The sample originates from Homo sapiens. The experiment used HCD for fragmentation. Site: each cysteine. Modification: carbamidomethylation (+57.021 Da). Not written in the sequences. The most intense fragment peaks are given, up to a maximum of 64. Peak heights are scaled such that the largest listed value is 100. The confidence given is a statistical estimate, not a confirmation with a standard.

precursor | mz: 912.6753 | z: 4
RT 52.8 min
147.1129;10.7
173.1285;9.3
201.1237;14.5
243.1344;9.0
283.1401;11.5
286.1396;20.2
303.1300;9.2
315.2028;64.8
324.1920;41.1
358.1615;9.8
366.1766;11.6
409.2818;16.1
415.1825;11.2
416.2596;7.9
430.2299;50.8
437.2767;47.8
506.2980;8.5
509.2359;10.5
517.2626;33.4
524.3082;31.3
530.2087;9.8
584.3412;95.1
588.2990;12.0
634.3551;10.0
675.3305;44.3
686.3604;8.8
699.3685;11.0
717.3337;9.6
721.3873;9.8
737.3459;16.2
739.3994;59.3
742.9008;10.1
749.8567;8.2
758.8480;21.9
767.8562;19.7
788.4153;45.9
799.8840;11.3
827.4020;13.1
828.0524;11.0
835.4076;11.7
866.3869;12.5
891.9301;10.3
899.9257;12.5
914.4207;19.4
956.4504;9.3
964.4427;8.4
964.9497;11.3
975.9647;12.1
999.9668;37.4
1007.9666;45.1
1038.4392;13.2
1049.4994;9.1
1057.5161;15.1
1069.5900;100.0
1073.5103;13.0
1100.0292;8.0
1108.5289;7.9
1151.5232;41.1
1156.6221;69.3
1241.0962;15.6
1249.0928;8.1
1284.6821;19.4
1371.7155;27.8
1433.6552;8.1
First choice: GDLEDLEEHLPGQTVSEEATGVHMM(ox)QVDPATPAK (prob. 0.55); else GDLEDLEEHLPGQTVSEEATGVHM(ox)MQVDPATPAK (prob. 0.45)
Same sequence; the site is what is uncertain.
Assigned peaks, assuming the first: 147.1129 y1 | 315.2028 y3 | 584.3412 y6 | 699.3685 y7 | 799.8840 y15++ | 835.4076 y16++ | 899.9257 y17++ | 964.4427 y18++ | 1007.9666 y19++ | 1249.0928 y24++ | 286.1396 b3 | 415.1825 b4 | 530.2087 b5 | 1038.4392 b9 | 1151.5232 b10 | 1433.6552 b13 | 717.3337 b13++ | 767.8562 b14++ | 201.1237 y2-NH3 | 975.9647 y19-CH4SO++ | 758.8480 b14-H2O++ | 283.1401 internal PGQ | 358.1615 internal DLE | 509.2359 internal LEEH | 964.9497 y18++ isotope